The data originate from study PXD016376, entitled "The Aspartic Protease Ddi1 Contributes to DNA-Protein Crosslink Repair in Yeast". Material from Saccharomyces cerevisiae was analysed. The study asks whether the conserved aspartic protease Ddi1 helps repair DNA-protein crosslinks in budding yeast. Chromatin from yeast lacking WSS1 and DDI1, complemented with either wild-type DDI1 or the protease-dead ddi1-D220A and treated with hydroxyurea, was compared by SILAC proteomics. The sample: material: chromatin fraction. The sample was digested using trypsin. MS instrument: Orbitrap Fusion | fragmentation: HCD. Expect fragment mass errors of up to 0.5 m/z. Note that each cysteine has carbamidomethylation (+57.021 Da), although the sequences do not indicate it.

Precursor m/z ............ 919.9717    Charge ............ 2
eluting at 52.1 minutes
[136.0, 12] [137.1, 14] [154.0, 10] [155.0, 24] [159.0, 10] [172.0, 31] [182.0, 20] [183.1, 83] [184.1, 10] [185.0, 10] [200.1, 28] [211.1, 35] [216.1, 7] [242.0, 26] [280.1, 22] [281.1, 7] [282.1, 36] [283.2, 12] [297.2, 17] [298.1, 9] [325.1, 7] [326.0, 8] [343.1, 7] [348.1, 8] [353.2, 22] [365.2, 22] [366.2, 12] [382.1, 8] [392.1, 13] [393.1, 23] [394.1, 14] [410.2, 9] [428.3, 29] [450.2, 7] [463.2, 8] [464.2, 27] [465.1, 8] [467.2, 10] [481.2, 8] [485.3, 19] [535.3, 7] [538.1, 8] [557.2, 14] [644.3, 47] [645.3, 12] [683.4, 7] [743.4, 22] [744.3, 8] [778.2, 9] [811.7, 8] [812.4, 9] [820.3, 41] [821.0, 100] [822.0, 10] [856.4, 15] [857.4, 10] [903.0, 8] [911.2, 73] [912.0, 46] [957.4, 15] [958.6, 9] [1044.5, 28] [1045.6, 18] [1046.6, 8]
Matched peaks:
183.1  b2-NH3
911.2  prec-H2O 2+
644.3  y5
820.3  y15 2+
172.0  a2
428.3  y3
200.1  b2
1044.5  y9
464.2  b5-NH3
242.0  y2
155.0  y1
393.1  b4-NH3
743.4  y6
280.1  b3-NH3
182.0  b2-H2O
1045.6  y9 iso1
297.2  b3
957.4  y8
856.4  y7
137.1  y1-H2O
557.2  y4
392.1  b4-H2O
645.3  y5 iso1
857.4  y7 iso1
159.0  imm W
958.6  y8 iso1
410.2  b4
465.1  b5-NH3 iso1
481.2  b5
744.3  y6 iso1
463.2  b5-H2O
382.1  a4
535.3  b6-NH3
Proposed peptides:
  QAPIAANESTIVSEWSK[+8.0142], very strong, 99%
Modifications: a heavy SILAC label on K17
Molecular formula: C74[13C]6H127N19[15N]2O28
Precursor error: -0.7 ppm
Matched intensity: 59%
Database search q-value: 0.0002
Species: Saccharomyces cerevisiae
Measured neutral mass: 1837.929 Da
Residues the ladder does not order: Q1-A2, A6-E8